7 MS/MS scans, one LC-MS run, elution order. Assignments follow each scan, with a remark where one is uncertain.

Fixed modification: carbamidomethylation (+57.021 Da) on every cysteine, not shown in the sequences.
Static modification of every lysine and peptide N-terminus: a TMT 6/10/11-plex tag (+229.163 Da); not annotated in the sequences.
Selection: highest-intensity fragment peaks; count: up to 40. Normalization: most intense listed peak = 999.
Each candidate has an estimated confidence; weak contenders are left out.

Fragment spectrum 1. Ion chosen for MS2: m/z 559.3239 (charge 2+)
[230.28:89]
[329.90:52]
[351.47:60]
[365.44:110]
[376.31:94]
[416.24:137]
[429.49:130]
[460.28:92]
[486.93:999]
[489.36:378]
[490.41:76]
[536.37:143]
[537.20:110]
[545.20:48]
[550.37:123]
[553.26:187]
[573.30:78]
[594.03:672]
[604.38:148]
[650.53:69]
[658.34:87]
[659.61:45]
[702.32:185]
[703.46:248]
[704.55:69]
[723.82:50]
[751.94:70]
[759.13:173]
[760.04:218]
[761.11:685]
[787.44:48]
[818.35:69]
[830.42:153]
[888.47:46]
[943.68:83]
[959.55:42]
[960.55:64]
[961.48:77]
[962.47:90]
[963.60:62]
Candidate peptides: {"TEIEQLR": "probable"}
Intensity explained: 15%
Backbone bonds with an ion: 5 of 6
Marked peaks: 416.24 -> y3+; 658.34 -> y5+; 329.90 -> y5++; 787.44 -> y6+; 460.28 -> b2+; 573.30 -> b3+; 702.32 -> b4+; 830.42 -> b5+; 550.37 -> prec-H2O++

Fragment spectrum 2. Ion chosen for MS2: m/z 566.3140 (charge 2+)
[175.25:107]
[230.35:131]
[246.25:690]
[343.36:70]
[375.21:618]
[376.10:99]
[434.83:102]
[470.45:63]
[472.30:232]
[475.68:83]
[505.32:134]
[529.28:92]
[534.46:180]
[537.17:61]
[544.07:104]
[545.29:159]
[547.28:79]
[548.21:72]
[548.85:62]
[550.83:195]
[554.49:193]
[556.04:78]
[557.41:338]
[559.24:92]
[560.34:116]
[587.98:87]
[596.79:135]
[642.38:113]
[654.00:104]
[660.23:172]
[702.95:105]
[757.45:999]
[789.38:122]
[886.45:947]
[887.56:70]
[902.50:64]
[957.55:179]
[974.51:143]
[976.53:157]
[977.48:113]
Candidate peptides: {"LEGLDEAR": "probable"}
Intensity explained: 63%
Backbone bonds with an ion: 7 of 7
Marked peaks: 175.25 -> y1+; 246.25 -> y2+; 375.21 -> y3+; 660.23 -> y6+; 789.38 -> y7+; 343.36 -> b1+; 472.30 -> b2+; 529.28 -> b3+; 642.38 -> b4+; 757.45 -> b5+; 886.45 -> b6+; 957.55 -> b7+; 557.41 -> prec-H2O++; 376.10 -> y3+ M+1; 887.56 -> b6+ M+1

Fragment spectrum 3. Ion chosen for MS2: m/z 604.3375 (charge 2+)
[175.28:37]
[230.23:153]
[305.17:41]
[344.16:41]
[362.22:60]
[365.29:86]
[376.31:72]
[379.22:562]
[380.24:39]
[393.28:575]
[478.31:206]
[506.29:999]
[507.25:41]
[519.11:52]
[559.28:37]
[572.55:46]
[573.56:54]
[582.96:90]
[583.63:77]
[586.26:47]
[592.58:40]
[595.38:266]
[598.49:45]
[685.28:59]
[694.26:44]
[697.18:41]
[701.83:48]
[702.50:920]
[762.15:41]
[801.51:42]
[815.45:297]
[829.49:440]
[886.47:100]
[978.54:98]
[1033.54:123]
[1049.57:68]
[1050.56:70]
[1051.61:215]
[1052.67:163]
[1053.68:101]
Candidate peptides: {"YIPPEGFR": "likely"}
Marked peaks: 175.28 -> y1+; 379.22 -> y3+; 702.50 -> y6+; 815.45 -> y7+; 393.28 -> b1+; 506.29 -> b2+; 829.49 -> b5+; 886.47 -> b6+; 1033.54 -> b7+; 305.17 -> y2-NH3+; 362.22 -> y3-NH3+; 685.28 -> y6-NH3+; 365.29 -> a1+; 478.31 -> a2+; 801.51 -> a5+; 595.38 -> prec-H2O++; 380.24 -> y3+ M+1; 507.25 -> b2+ M+1

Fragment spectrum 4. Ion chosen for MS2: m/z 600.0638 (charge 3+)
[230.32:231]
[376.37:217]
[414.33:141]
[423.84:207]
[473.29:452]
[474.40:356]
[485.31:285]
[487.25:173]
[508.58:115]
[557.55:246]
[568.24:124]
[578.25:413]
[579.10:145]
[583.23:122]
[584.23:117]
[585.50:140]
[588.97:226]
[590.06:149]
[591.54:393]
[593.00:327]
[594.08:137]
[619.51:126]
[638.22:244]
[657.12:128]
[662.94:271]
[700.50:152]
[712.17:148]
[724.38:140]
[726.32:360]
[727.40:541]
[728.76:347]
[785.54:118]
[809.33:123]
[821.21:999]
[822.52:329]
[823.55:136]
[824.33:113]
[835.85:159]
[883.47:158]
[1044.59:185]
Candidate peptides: {"LAALPQELKK": "possible"}
Marked peaks: 376.37 -> y1+; 423.84 -> y3++; 728.76 -> y9++; 414.33 -> b2+; 485.31 -> b3+; 712.17 -> b9++

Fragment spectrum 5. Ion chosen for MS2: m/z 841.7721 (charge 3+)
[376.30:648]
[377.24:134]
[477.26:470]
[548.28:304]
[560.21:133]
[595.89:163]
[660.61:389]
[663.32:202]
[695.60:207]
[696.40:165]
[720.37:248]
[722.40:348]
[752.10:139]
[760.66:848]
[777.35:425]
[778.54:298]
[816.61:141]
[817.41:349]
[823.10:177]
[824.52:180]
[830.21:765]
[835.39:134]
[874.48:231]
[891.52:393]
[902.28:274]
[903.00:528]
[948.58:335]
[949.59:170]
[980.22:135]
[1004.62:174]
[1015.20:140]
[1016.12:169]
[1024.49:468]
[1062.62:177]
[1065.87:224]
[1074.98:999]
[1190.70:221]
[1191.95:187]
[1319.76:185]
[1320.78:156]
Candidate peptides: no reliable match

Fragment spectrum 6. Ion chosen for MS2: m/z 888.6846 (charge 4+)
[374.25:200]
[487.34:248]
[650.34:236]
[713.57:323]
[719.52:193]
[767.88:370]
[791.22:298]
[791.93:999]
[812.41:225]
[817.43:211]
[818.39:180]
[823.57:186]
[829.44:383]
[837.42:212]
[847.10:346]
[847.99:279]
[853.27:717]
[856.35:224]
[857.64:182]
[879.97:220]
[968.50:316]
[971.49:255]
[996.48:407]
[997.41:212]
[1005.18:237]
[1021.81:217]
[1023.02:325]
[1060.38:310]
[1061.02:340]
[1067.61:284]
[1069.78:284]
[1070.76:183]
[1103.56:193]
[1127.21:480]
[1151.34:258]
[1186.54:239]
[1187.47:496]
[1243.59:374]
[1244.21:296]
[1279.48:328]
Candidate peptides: {"VGEASALCVLGDVHNAGEEYALACDAYLQAR": "probable"}
Intensity explained: 26%
Backbone bonds with an ion: 10 of 30
Marked peaks: 374.25 -> y3+; 487.34 -> y4+; 650.34 -> y5+; 996.48 -> y8+; 1067.61 -> y9+; 857.64 -> b7+; 1005.18 -> b18++; 1069.78 -> b19++; 1151.34 -> b20++; 1186.54 -> b21++; 1243.59 -> b22++; 997.41 -> y8+ M+1

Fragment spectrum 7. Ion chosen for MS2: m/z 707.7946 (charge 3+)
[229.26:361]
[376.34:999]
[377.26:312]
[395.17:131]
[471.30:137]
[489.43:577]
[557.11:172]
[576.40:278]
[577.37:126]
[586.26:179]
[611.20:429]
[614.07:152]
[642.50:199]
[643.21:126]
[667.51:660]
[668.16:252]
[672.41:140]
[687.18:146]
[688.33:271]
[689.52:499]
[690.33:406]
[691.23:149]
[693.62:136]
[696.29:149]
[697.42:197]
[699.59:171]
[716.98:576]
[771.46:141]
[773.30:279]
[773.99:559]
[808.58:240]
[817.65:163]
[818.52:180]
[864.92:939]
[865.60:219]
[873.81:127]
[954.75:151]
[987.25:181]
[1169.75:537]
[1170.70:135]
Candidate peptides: {"ALTLPLDPGLLVISLK": "probable"}
Intensity explained: 57%
Backbone bonds with an ion: 7 of 15
Marked peaks: 376.34 -> y1+; 489.43 -> y2+; 576.40 -> y3+; 689.52 -> y4+; 642.50 -> y10++; 611.20 -> b10++; 667.51 -> b11++; 716.98 -> b12++; 773.99 -> b13++; 873.81 -> b15++; 471.30 -> y2-H2O+; 672.41 -> y4-NH3+; 771.46 -> y5-NH3+; 864.92 -> b15-H2O++; 377.26 -> y1+ M+1; 577.37 -> y3+ M+1

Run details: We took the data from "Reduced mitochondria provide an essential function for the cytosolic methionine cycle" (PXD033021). Source organism: Paratrimastix pyriformis. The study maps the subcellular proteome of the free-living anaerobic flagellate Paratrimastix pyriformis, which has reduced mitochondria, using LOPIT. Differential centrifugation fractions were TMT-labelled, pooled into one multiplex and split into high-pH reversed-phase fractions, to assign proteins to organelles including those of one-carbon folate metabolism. The sample was digested using trypsin. The instrument in this experiment was Orbitrap Fusion; ions were fragmented by CID. MS2 resolution: low (0.5 m/z tolerance).